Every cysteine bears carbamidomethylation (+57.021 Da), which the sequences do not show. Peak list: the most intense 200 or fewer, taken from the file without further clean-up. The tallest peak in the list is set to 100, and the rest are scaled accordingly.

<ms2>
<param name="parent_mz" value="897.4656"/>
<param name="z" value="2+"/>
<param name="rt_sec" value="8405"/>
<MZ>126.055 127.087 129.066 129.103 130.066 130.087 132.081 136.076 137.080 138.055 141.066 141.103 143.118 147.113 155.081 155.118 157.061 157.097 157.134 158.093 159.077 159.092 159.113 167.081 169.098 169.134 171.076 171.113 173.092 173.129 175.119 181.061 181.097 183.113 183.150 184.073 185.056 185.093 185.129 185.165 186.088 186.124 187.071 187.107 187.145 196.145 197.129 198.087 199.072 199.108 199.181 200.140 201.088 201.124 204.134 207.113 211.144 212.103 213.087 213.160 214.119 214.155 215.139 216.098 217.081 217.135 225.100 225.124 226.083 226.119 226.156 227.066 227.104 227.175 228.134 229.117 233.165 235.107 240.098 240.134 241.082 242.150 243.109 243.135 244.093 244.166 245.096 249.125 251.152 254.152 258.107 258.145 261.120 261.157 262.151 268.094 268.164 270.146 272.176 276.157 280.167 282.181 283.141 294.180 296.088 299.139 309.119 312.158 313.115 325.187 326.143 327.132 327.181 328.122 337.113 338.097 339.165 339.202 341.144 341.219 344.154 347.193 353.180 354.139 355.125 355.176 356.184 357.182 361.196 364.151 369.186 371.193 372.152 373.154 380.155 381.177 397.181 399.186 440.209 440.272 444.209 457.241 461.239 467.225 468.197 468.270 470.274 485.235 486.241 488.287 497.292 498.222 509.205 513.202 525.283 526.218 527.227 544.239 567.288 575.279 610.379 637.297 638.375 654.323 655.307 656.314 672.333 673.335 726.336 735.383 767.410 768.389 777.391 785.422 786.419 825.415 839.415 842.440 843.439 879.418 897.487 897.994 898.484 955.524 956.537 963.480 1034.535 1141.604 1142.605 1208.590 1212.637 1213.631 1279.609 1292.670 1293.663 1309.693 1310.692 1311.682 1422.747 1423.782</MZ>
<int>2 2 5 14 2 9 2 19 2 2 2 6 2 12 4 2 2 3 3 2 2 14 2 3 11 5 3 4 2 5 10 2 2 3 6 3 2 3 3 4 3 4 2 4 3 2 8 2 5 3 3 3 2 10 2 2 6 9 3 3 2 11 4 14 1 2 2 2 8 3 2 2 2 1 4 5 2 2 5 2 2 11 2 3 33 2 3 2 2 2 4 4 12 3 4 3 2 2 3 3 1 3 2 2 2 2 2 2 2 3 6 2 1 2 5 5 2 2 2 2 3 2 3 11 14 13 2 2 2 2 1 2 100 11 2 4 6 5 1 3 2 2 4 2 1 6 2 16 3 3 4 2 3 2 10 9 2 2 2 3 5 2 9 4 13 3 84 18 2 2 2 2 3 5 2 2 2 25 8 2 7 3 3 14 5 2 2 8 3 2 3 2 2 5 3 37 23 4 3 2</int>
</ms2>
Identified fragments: 129.103 y1-18, 130.087 y1-17, 141.103 internal PA-28, 143.118 internal LG-28, 147.113 y1, 158.093 internal NA-28, 159.092 W immonium, 169.098 internal PA, 171.113 internal LG, 173.092 internal AE-28, 183.150 internal LP-28, 186.088 internal NA, 201.088 internal AE, 211.144 internal LP, 212.103 internal PN, 214.155 internal QL-28, 216.098 a2, 226.083 b2-18, 227.066 b2-17, 240.098 internal EQ-18, 242.150 internal QL, 244.093 b2, 245.096 b2 isotope, 258.107 internal EQ, 258.145 y2-18, 268.164 internal GLP, 276.157 y2, 282.181 internal LPA, 325.187 internal LPN, 339.202 internal QLP, 344.154 a3, 347.193 y3, 353.180 internal EQL-18, 354.139 b3-18, 355.125 b3-17, 355.176 internal PAW, 356.184 internal PAW isotope, 371.193 internal EQL, 372.152 b3, 373.154 b3 isotope, 397.181 internal PNNA, 444.209 y4-17, 457.241 a4, 461.239 y4, 467.225 b4-18, 470.274 internal WLGL, 485.235 b4, 486.241 b4 isotope, 525.283 internal PAWLG, 575.279 y5, 654.323 y6-18, 655.307 y6-17, 656.314 y6-17 isotope, 672.333 y6, 673.335 y6 isotope, 767.410 y7-18, 768.389 y7-17, 785.422 y7, 786.419 y7 isotope, 825.415 y8-17, 839.415 b7, 842.440 y8, 843.439 y8 isotope, 955.524 y9, 1141.604 y10, 1142.605 y10 isotope, 1212.637 y11, 1213.631 y11 isotope, 1292.670 y12-17, 1293.663 y12-17 isotope, 1309.693 y12, 1310.692 y12 isotope
Plausible peptides:
1. NEQLPAWLGLPNNAEK [0.99]
PTMs: none | Elemental formula: C80H124N22O25 | Theoretical neutral mass: 1792.9108 Da | Share of listed intensity explained: 63% | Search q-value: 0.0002 | From protein: Dynein heavy chain, cytoplasmic (dhc-1, Q19020) | Location: 4262-4277 | Taxon: Caenorhabditis elegans | Precursor neutral mass: 1792.917 Da | Stretches of unproven order: N1-E2

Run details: The study's record names Caenorhabditis elegans and Homo sapiens. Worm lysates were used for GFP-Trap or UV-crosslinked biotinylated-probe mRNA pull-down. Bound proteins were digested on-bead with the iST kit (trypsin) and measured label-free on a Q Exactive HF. Cleaved with trypsin. Instrument: Q Exactive HF (fragmentation by HCD).